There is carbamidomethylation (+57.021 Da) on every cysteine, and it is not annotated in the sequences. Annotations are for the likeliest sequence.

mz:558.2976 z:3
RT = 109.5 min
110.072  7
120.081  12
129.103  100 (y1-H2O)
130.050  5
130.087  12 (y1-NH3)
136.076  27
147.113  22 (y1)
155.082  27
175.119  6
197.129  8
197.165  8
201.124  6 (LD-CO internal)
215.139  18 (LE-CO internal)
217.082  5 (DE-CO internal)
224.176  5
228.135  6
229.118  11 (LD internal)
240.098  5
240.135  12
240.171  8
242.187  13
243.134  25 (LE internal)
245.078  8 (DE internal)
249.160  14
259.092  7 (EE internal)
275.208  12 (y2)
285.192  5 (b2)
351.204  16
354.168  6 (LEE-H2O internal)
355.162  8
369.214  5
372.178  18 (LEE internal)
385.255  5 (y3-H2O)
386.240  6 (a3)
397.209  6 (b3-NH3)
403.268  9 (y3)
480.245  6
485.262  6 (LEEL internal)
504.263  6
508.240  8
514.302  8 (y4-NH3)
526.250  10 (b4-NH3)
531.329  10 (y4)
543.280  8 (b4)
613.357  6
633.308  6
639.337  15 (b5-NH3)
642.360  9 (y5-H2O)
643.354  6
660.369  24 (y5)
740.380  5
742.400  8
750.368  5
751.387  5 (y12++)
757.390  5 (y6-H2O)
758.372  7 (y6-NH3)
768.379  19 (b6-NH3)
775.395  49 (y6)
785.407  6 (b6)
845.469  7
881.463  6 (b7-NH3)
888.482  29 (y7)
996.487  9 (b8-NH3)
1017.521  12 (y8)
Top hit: [+43.0058]-KLEELELDEQQKK, almost certain, 99%
Mods: carbamylation on the N-terminus
Elemental formula: C71H121N19O27
Calculated monoisotopic mass: 1671.8679 Da
Mass error: +1.8 ppm
Matched intensity: 67%
Bond coverage: 11 of 12
Protein match: Dual specificity mitogen-activated protein kinase kinase 2 (MAP2K2, P36507)
Organism: Homo sapiens
Order taken from the database: none

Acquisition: Sample species: Homo sapiens. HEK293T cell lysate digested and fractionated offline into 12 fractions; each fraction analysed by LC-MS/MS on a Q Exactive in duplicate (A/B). The sample: strain: HEK293T; material: cells; method: Q Exactive, data-dependent MS/MS. The peptides come from proteins digested with trypsin. Ions fragmented via HCD.